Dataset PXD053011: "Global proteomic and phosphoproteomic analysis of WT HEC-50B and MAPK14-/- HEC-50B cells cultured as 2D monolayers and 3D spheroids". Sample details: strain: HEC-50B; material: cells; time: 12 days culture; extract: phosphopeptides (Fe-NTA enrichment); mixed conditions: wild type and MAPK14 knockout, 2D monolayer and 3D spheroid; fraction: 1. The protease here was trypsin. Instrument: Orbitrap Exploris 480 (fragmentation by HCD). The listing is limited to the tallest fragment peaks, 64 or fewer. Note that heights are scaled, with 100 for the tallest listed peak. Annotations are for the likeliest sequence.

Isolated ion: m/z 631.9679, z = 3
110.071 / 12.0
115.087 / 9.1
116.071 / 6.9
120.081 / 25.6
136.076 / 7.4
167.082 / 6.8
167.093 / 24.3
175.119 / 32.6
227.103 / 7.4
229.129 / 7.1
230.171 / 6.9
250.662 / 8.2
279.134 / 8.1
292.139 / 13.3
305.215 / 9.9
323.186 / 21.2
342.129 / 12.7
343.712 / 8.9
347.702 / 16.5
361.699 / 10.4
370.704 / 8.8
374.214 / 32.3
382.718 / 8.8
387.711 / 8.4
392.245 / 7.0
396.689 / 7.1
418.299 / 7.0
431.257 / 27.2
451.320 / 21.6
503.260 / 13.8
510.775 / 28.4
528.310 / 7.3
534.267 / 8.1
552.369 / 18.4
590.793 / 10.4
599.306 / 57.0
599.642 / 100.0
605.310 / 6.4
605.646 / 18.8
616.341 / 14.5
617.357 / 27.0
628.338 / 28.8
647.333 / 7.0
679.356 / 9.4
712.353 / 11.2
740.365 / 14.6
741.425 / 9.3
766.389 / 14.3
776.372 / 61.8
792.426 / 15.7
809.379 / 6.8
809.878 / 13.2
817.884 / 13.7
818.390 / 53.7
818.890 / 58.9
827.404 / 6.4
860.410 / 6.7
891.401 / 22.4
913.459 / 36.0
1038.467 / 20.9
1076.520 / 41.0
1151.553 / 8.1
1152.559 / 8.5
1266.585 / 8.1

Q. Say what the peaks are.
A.
y1 +R 175.119
y4 +GAA 374.214
y5 +E 503.260
y6 +L 616.341
y7 +C[Carbamidomethyl] 776.372
y8 +D 891.401
y9 +F 1038.467
y10 +I 1151.553
y11 +D 1266.585
y2-17 229.129
b3-98^2 323.186
b6-98^2 510.775
b7-98^2 590.793
b8-98^2 647.333
b10-98^2 740.365
parent-98^3 599.306
immonium F 120.081
cleaved tag 305.215
parent-98^3 isotope 599.642
y10 isotope 1152.559

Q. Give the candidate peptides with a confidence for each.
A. [TMTpro]-S[Phospho]RDIFDC[Carbamidomethyl]LEGAAR, very strong, 99%

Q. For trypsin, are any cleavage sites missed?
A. Number missed: 1, directly after R2.

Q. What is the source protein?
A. U5 small nuclear ribonucleoprotein TSSC4 (TSSC4, Q9Y5U2), residues 93 to 105.

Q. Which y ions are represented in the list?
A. y1, y4, y5, y6, y7, y8, y9, y10 and y11.